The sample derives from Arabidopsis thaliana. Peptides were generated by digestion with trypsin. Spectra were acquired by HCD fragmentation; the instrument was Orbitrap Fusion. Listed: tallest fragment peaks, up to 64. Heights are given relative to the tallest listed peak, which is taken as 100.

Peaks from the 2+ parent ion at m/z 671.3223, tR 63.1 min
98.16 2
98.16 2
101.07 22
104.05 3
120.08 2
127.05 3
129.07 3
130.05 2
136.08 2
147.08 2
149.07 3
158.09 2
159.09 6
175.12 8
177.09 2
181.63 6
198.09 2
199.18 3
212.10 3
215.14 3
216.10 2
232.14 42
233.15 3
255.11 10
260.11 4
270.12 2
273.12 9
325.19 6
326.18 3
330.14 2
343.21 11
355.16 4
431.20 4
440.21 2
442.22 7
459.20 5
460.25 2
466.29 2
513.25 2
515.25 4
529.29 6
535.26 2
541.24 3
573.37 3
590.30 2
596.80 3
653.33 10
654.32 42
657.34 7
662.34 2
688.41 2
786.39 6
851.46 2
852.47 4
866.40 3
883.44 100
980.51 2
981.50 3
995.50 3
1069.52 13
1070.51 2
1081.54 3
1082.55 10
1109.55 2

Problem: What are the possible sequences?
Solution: GSQWPEQWPAR (prob. 99%)

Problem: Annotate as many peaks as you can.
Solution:
m/z 101.07: imm(Q)
m/z 127.05: b2-H2O+
m/z 158.09: y1-NH3+
m/z 159.09: imm(W)
m/z 175.12: y1+
m/z 198.09: int SQ-H2O
m/z 216.10: int SQ
m/z 255.11: b3-H2O+
m/z 273.12: b3+
m/z 326.18: y3-NH3+
m/z 343.21: y3+
m/z 355.16: int PEQ
m/z 431.20: a4+
m/z 442.22: y7++
m/z 459.20: b4+
m/z 529.29: y4+
m/z 535.26: y8++
m/z 541.24: int QWPE
m/z 657.34: y5+
m/z 786.39: y6+
m/z 883.44: y7+
m/z 1069.52: y8+

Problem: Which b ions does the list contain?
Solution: b3 and b4.

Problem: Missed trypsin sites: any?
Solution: No missed sites.

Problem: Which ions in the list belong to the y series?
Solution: y1, y3, y4, y5, y6, y7 and y8.

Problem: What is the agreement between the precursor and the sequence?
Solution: We calculate m/z 671.3204, so the error is +2.9 ppm.